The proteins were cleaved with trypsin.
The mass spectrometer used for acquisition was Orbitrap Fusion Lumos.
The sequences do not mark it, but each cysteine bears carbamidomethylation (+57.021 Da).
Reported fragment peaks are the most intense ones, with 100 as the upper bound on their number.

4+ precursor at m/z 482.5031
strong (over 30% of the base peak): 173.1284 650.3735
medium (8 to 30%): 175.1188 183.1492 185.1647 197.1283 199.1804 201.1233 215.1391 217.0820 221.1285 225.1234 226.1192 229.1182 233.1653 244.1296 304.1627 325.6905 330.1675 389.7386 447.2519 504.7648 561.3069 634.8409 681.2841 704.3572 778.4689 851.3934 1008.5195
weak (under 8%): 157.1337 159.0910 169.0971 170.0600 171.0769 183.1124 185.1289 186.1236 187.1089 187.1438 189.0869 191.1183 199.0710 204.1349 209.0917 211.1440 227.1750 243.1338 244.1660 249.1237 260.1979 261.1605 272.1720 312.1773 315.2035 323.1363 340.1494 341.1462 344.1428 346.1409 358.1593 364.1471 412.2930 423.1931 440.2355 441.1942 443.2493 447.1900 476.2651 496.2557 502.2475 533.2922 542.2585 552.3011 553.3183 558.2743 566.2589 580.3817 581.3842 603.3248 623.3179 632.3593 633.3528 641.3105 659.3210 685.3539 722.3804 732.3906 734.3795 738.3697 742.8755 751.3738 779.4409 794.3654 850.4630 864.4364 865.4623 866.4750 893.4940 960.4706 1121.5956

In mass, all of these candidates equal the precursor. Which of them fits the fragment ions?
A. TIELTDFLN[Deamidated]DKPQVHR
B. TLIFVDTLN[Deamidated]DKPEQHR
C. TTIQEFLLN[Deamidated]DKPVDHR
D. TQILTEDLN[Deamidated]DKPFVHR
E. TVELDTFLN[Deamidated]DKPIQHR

The answer is TVELDTFLN[Deamidated]DKPIQHR, option E. The b and y ions that match come to 5 for A, 4 for B, 3 for C, 3 for D and 21 for E.

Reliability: 0.99
What each peak is: 173.1284 is a2 | 175.1188 is y1 | 183.1124 is b2-18 | 183.1492 is internal PI-28 | 189.0869 is internal DT-28 | 199.0710 is internal DT-18 | 201.1233 is b2 | 211.1440 is internal PI | 215.1391 is internal EL-28 | 217.0820 is internal DT | 221.1285 is internal TF-28 | 225.1234 is internal EL-18 | 229.1182 is internal VE | 233.1653 is internal FL-28 | 243.1338 is internal EL | 244.1296 is internal DK | 249.1237 is internal TF | 261.1605 is internal FL | 312.1773 is y2 | 325.6905 is y5^2+ | 330.1675 is b3 | 340.1494 is internal ELD-18 | 344.1428 is internal LN[Deamidated]D | 346.1409 is internal DTF-18 | 358.1593 is internal ELD | 364.1471 is internal DTF | 389.7386 is y6^2+ | 440.2355 is y3 | 443.2493 is b4 | 447.2519 is y7^2+ | 496.2557 is y8-17^2+ | 504.7648 is y8^2+ | 552.3011 is y9-18^2+ | 553.3183 is y4 | 558.2743 is b5 | 561.3069 is y9^2+ | 633.3528 is y5-17 | 634.8409 is y10^2+ | 641.3105 is b6-18 | 650.3735 is y5 | 659.3210 is b6 | 742.8755 is y12^2+ | 778.4689 is y6 | 893.4940 is y7 | 1008.5195 is y8 | 1121.5956 is y9